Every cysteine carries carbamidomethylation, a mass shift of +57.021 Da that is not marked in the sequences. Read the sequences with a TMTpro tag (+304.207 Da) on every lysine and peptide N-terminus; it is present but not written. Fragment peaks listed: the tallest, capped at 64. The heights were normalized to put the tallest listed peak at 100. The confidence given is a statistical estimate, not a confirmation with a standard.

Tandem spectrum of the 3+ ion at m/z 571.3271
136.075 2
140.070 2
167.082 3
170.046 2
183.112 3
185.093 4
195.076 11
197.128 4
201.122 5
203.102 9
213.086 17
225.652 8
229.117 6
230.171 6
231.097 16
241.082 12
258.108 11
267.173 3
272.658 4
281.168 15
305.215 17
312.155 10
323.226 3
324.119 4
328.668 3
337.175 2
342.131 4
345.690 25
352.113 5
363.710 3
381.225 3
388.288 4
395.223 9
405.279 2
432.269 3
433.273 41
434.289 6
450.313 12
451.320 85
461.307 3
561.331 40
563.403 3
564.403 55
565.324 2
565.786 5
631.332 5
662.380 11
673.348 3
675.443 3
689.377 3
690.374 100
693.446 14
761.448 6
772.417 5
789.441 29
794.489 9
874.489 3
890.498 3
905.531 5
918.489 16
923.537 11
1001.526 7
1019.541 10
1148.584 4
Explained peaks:
* 201.122 = int EV-CO
* 203.102 = int ET-CO
* 213.086 = int ET-H2O
* 229.117 = int EV
* 231.097 = int ET
* 258.108 = int QE
* 305.215 = intact tag
* 405.279 = a1
* 433.273 = b1
* 434.289 = y1-NH3
* 451.320 = y1
* 561.331 = b2
* 564.403 = y2
* 565.324 = prec-H2O(3+)
* 662.380 = a3
* 673.348 = b3-NH3
* 690.374 = b3
* 693.446 = y3
* 761.448 = a4
* 772.417 = b4-NH3
* 789.441 = b4
* 794.489 = y4
* 905.531 = y5-H2O
* 918.489 = b5
* 923.537 = y5
* 1001.526 = b6-H2O
* 1019.541 = b6
* 1148.584 = b7
Proposed peptides:
1. QQEVETELK 99%
Chemical formula: C62[13C]14H128N14[15N]4O25; Intensity explained: 74%; Backbone bonds with an ion: 8 of 8; Organism: Homo sapiens; Neutral mass: 1710.959 Da

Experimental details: This sample is of Homo sapiens origin. Experimental condition: run type: fraction series; material: spinal cord tissue; extract: high-pH reversed-phase peptide fraction; fraction: 49. Digestion: trypsin. Instrument = Orbitrap Astral; fragmentation = HCD.